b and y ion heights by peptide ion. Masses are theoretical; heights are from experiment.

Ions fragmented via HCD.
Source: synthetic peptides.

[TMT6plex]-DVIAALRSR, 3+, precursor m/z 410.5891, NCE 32
175.119 100 y1
262.151 14 y2
337.209 5 y6²⁺
345.197 27 b1
393.751 14 y7²⁺
443.285 52 y8²⁺
444.266 89 b2
484.808 8 b7²⁺
528.324 57 b8²⁺
531.336 6 y4
557.350 73 b3
602.373 9 y5
628.387 42 b4
699.424 27 b5

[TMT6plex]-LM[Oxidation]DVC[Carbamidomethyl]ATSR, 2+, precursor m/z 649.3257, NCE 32
175.119 40 y1
262.151 5 y2
343.254 32 b1
347.171 2 y6²⁺
363.199 2 y3
434.236 6 y4
490.290 5 b2
594.266 10 y5
605.317 37 b3
693.335 100 y6
704.385 12 b4
808.362 15 y7
864.416 10 b5
935.453 13 b6
955.397 11 y8
1036.500 9 b7
1123.532 9 b8

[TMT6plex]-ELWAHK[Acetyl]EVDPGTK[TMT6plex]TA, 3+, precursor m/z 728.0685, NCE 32
359.213 2 b1
402.245 19 y6²⁺
433.740 13 b5²⁺
459.758 3 y7²⁺
472.297 4 b2
518.792 47 b6²⁺
548.361 5 y3
583.314 80 b7²⁺
632.848 30 b8²⁺
649.408 4 y4
658.376 7 b3
658.867 2 y10²⁺
690.361 100 b9²⁺
706.430 10 y5
727.396 19 y11²⁺
729.413 27 b4
738.888 1 b10²⁺
767.399 1 b11²⁺
803.482 96 y6
866.472 14 b5
912.496 1 y14²⁺
918.509 24 y7
1017.578 10 y8
1036.578 1 b6
1146.620 8 y9
1264.689 1 b8
1316.726 3 y10
1379.716 3 b9

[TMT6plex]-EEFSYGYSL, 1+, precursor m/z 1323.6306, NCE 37
219.134 3 y2
359.213 55 b1
488.255 100 b2
635.324 51 b3
722.356 57 b4
885.419 15 b5
942.441 30 b6
1105.504 4 b7
1192.536 2 b8

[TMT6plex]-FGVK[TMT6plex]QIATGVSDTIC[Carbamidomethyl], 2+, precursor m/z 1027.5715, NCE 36
179.048 31 y1
292.133 11 y2
377.239 9 b1
434.260 5 b2
533.328 8 b3
601.887 35 b7²⁺
652.411 27 b8²⁺
680.921 56 b9²⁺
730.456 41 b10²⁺
773.971 19 b11²⁺
831.485 100 b12²⁺
882.009 35 b13²⁺
890.586 7 b4
938.551 4 b14²⁺
1018.645 12 b5
1131.729 10 b6
1202.766 6 b7
1303.814 3 b8
1360.835 3 b9
1459.904 2 b10
1661.963 1 b12

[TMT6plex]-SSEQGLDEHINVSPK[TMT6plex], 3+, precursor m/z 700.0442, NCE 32
317.202 3 b1
376.276 18 y1
404.234 2 b2
473.328 72 y2
512.311 9 y7²⁺
533.277 8 b3
560.361 66 y3
576.832 7 y8²⁺
606.788 100 b9²⁺
634.346 1 y9²⁺
659.429 27 y4
661.335 9 b4
663.330 31 b10²⁺
718.357 11 b5
720.352 49 b11²⁺
769.886 18 b12²⁺
773.472 78 y5
813.402 7 b13²⁺
831.441 10 b6
886.556 26 y6
891.465 1 y14²⁺
946.468 47 b7
1023.615 2 y7
1075.510 63 b8
1212.569 5 b9

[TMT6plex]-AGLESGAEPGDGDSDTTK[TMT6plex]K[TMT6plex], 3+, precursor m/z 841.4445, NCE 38
301.207 62 b1
358.229 96 b2
367.270 5 y2²⁺
376.276 64 y1
417.794 8 y3²⁺
468.318 44 y4²⁺
471.313 83 b3
525.832 3 y5²⁺
569.348 32 y6²⁺
600.355 86 b4
626.861 2 y7²⁺
655.372 33 y8²⁺
687.387 42 b5
712.885 7 y9²⁺
733.534 15 y2
741.396 3 y10²⁺
744.409 100 b6
789.922 22 y11²⁺
815.446 68 b7
834.581 10 y3
854.444 2 y12²⁺
935.629 17 y4
944.489 53 b8
1041.541 2 b9
1050.656 4 y5
1098.563 5 b10
1137.688 10 y6
1213.590 15 b11
1309.736 13 y8
1385.638 5 b13
1424.763 10 y9
1481.785 3 y10
1578.838 6 y11
1587.697 2 b15

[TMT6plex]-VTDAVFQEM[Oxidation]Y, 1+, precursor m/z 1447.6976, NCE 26
329.117 1 y2
329.239 9 b1
430.286 8 b2
458.159 1 y3
545.313 54 b3
586.218 2 y4
616.350 37 b4
715.419 100 b5
733.286 6 y5
832.355 2 y6
862.487 71 b6
903.392 1 y7
990.546 70 b7
1119.588 84 b8
1266.624 28 b9

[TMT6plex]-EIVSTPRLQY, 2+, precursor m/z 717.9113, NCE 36
310.140 5 y2
359.213 100 b1
472.297 64 b2
506.803 41 b7²⁺
563.345 5 b8²⁺
571.365 57 b3
579.325 5 y4
627.374 31 b9²⁺
658.397 47 b4
676.378 43 y5
759.445 86 b5
777.425 17 y6
864.457 54 y7
963.526 67 y8
1076.610 90 y9

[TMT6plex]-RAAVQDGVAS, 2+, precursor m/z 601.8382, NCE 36
106.050 4 y1
177.087 15 y2
378.240 9 b5²⁺
386.271 2 b1
435.753 99 b6²⁺
457.308 2 b2
464.264 100 b7²⁺
513.798 85 b8²⁺
528.346 2 b3
549.317 43 b9²⁺
627.414 4 b4
755.473 5 b5
870.500 8 b6
927.521 30 b7
1026.589 10 b8

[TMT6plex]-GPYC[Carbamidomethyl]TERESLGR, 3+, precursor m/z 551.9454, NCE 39
175.119 67 y1
232.140 19 y2
287.192 59 b1
345.224 14 y3
359.204 52 y6²⁺
384.244 13 b2
423.725 8 y7²⁺
432.257 59 y4
474.249 11 y8²⁺
547.308 100 b3
554.264 10 y9²⁺
561.299 63 y5
611.790 13 b8²⁺
635.796 4 y10²⁺
655.306 52 b9²⁺
684.322 35 y11²⁺
707.338 28 b4
711.848 25 b10²⁺
740.359 71 b11²⁺
808.386 12 b5
937.429 12 b6

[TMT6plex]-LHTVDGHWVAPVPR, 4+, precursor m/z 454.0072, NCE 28
175.119 3 y1
234.650 15 y4²⁺
240.660 12 b2²⁺
270.169 5 y5²⁺
272.172 19 y2
291.184 10 b3²⁺
321.184 4 y8³⁺
330.517 5 b7³⁺
340.718 2 b4²⁺
343.254 10 b1
371.240 5 y3
392.543 29 b8³⁺
398.232 5 b5²⁺
412.742 1 y7²⁺
425.566 11 b9³⁺
426.742 4 b6²⁺
449.245 12 b10³⁺
468.293 99 y4
480.313 18 b2
481.272 81 y8²⁺
495.272 94 b7²⁺
509.783 3 y9²⁺
539.330 100 y5
567.296 8 y10²⁺
581.361 2 b3
588.312 15 b8²⁺
616.830 6 y11²⁺
637.846 5 b9²⁺
638.398 36 y6
667.354 4 y12²⁺
673.364 5 b10²⁺
680.429 3 b4
795.456 5 b5
824.478 8 y7
852.478 14 b6
989.537 3 b7

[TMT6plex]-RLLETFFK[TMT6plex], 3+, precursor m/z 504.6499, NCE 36
193.639 15 b1²⁺
250.181 6 b2²⁺
262.176 7 y2²⁺
306.723 7 b3²⁺
335.710 2 y3²⁺
371.245 41 b4²⁺
376.276 70 y1
386.271 6 b1
421.768 22 b5²⁺
495.303 16 b6²⁺
523.344 100 y2
568.837 7 b7²⁺
612.439 3 b3
670.413 40 y3
741.482 10 b4
771.460 24 y4
842.530 7 b5
900.503 5 y5
989.598 7 b6
1013.587 3 y6
1126.671 2 y7
1136.667 4 b7